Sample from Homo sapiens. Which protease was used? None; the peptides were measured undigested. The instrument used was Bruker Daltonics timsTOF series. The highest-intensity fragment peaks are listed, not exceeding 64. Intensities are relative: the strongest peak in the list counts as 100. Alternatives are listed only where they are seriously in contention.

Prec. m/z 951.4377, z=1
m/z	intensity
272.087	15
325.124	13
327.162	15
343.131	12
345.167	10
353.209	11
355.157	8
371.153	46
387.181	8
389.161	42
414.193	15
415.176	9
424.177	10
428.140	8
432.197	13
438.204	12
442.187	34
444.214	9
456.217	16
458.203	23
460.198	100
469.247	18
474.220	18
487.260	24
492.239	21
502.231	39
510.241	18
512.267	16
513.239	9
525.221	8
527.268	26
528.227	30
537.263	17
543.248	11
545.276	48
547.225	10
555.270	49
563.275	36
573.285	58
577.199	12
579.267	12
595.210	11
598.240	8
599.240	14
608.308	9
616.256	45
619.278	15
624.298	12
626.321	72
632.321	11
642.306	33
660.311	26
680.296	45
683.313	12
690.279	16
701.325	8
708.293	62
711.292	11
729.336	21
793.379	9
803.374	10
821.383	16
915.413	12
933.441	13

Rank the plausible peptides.
1) DSSVALSSW: 99%

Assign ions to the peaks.
y4 492.239
y5 563.275
b4 389.161
b5 460.198
b6 573.285
b7 660.311
b4-H2O 371.153
b5-H2O 442.187
b6-H2O 555.270
b7-H2O 642.306
b8-H2O 729.336
a5 432.197
a7 632.321
int(SSVA) 345.167